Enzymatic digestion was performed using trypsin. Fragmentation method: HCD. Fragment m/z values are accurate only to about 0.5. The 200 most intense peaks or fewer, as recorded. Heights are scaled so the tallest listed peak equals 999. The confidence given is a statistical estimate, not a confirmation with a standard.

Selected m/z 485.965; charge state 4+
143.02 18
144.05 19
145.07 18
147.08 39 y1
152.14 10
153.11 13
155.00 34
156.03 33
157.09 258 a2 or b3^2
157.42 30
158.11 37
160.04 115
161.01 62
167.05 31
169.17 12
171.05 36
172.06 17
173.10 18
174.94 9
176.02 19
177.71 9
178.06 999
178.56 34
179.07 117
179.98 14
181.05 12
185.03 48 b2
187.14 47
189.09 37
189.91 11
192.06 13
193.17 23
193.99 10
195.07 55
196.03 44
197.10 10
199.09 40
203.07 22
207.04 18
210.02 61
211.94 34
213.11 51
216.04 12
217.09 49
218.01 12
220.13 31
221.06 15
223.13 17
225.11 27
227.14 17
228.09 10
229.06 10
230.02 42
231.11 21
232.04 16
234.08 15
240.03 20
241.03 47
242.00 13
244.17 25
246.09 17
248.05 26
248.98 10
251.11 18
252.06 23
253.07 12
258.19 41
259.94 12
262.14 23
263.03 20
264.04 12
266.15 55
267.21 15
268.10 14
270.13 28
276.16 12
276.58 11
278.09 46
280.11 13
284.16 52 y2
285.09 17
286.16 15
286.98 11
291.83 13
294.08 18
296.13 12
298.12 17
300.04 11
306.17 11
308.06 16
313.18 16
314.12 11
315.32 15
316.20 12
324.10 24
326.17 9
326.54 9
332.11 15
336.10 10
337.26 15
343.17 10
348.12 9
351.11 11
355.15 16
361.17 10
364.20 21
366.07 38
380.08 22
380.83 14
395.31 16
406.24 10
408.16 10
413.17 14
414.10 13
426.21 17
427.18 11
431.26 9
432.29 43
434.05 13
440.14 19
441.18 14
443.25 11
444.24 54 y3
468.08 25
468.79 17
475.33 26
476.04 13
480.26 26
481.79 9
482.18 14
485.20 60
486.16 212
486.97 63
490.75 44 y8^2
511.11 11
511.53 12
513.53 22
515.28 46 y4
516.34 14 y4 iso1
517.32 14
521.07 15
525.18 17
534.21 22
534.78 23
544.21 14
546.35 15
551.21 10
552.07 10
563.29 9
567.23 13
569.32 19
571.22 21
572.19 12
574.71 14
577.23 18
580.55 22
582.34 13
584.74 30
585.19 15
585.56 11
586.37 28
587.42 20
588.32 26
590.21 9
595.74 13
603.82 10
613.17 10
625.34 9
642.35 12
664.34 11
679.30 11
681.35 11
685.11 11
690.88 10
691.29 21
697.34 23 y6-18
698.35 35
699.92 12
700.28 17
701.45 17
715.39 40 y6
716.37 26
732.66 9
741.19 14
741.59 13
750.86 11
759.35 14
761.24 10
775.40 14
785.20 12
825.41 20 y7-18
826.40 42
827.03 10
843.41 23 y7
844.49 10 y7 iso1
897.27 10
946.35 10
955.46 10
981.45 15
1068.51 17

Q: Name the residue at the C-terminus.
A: Residue: lysine (K).

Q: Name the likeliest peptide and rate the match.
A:
#1 AIQETDDTSHQEAAC[Carbamidomethyl]HK, firm

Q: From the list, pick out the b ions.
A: b2.